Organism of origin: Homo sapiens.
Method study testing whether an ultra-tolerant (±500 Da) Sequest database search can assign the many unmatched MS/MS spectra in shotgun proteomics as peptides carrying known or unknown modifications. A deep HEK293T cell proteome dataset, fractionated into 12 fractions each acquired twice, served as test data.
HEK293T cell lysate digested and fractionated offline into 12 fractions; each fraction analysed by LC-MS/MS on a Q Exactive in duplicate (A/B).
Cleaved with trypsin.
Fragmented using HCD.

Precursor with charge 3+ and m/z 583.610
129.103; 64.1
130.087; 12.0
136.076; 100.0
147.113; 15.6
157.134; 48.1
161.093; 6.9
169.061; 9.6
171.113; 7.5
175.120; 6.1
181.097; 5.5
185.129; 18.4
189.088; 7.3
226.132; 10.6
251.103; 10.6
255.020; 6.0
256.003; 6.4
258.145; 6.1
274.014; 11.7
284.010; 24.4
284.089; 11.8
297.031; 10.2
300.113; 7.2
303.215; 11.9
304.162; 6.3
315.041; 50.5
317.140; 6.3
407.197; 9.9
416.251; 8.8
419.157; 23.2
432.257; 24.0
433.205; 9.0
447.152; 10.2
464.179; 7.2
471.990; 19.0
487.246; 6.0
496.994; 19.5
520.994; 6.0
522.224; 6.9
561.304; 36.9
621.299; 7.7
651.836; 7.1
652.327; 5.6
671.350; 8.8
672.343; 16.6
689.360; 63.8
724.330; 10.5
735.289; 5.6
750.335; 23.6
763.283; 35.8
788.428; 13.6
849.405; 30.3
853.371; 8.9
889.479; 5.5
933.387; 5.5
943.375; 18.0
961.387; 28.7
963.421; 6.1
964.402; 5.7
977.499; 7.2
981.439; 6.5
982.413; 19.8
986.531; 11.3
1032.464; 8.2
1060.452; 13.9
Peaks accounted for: 129.103 -> y1-H2O, 130.087 -> y1-NH3, 136.076 -> immonium Y, 147.113 -> y1, 169.061 -> b2, 284.089 -> b3, 303.215 -> y2, 317.140 -> int(C[Carbamidomethyl]R), 419.157 -> a4, 432.257 -> y3, 447.152 -> b4, 561.304 -> y4, 651.836 -> y10++, 671.350 -> y5-H2O, 689.360 -> y5, 735.289 -> a6, 763.283 -> b6, 788.428 -> y6, 889.479 -> y7, 933.387 -> a8, 943.375 -> b8-H2O, 961.387 -> b8, 986.531 -> y8, 1032.464 -> a9, 1060.452 -> b9
Putative peptide: [Gln->pyro-Glu]-QGDYC[Carbamidomethyl]RPTVQEERK - 90%
Formula: C72H113N23O26S
Monoisotopic mass: 1747.7948 Da
Backbone bonds with an ion: 11 of 13
Observed mass: 1747.808 Da